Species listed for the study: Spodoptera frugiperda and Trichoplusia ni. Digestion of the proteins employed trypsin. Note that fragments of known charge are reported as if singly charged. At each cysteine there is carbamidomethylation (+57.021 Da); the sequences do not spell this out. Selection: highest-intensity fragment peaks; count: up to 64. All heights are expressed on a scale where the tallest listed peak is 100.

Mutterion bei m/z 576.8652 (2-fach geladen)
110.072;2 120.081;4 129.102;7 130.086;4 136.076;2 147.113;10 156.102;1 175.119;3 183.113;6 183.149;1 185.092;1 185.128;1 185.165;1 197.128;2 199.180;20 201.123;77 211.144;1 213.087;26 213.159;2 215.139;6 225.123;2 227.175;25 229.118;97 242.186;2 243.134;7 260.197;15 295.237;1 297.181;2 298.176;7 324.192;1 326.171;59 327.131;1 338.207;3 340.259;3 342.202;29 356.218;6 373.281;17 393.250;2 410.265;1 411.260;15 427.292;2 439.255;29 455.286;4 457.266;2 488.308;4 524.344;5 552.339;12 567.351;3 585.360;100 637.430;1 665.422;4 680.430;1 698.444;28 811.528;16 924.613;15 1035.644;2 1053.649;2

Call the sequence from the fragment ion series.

The precursor m/z of 576.8652 at charge 2+ translates to a neutral mass of 1151.716 Da.

y ladder (C-terminus first), start = water + proton (19.018):
y1 147.113: +128.095 = K
y2 260.197: +113.084 = L/I
y3 373.281: +113.084 = L/I
y4 488.308: +115.027 = D
y5 585.360: +97.052 = P
y6 698.444: +113.084 = L/I
y7 811.528: +113.084 = L/I
y8 924.613: +113.085 = L/I
y9 1053.649: +129.036 = E
From the end of the y ladder to the whole peptide (MH+): 99.07 = V

Take a proton (1.007) as the start and read the b series from the N-terminus:
b2 229.118: +228.111 = a gap consistent with D + L/I, or E + V, or M + P
b3 342.202: +113.084 = L/I
b4 455.286: +113.084 = L/I
b6 665.422: +210.136 = a gap consistent with L/I + P

Result: VELLIPDILK, 1151.717 Da (calculated). Note that the steps do not separate L from I.

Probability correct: 99%
Fragment ions: y5 585.360, b2 229.118, a2 201.123, internal IPD 326.171, b3 342.202, internal LIPD 439.255, y6 698.444, internal PD 213.087, internal LL 227.175, internal LL-CO 199.180, y3 373.281, y7 811.528, y8 924.613, y2 260.197, y1 147.113, internal EL 243.134, y1-H2O 129.102, internal ELL 356.218, internal EL-CO 215.139, y4 488.308, b6 665.422, y1-NH3 130.086, b4 455.286, internal LLI 340.259, y5-H2O 567.351, internal ELL-H2O 338.207, y9 1053.649, y2-H2O 242.186, a4 427.292, internal EL-H2O 225.123, y9-H2O 1035.644, a6 637.430, y6-H2O 680.430, internal PD-CO 185.092, internal IP-CO 183.149, internal IP 211.144, b3-H2O 324.192